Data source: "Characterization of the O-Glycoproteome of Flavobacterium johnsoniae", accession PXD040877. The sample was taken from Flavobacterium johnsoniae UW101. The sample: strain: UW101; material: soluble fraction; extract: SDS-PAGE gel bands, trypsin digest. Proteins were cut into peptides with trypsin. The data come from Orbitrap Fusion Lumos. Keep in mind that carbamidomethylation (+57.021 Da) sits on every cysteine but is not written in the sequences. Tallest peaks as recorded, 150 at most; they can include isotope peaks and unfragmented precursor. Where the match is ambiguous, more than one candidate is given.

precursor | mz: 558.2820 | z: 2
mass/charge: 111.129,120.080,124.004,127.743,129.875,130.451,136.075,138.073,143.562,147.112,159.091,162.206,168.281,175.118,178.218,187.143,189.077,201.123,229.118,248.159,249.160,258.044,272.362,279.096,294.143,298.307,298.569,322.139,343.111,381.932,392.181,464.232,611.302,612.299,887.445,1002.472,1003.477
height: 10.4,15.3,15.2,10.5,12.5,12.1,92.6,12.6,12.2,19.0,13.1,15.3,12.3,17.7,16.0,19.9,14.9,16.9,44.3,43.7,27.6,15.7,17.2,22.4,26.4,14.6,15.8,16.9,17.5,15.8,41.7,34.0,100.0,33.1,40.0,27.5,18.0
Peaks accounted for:
120.080: imm. F
136.075: imm. Y
147.112: y1
201.123: a2
229.118: b2
248.159: y2
279.096: DY internal
392.181: b3
464.232: y4
611.302: y5
887.445: y7
1002.472: y8
1003.477: y8 isotope
Sequence: IDYIFTDTK (confidence 99%)
Modified residues: none
Calculated mass: 1114.5546 Da
Precursor error: -4.7 ppm
Bonds covered: 7 of 8
Protein match: Endonuclease/exonuclease/phosphatase (Fjoh_0208, A5FNG9)
Protein's organism: Flavobacterium johnsoniae
Measured neutral mass: 1114.549 Da
Residues whose order the peaks leave open: T6-D7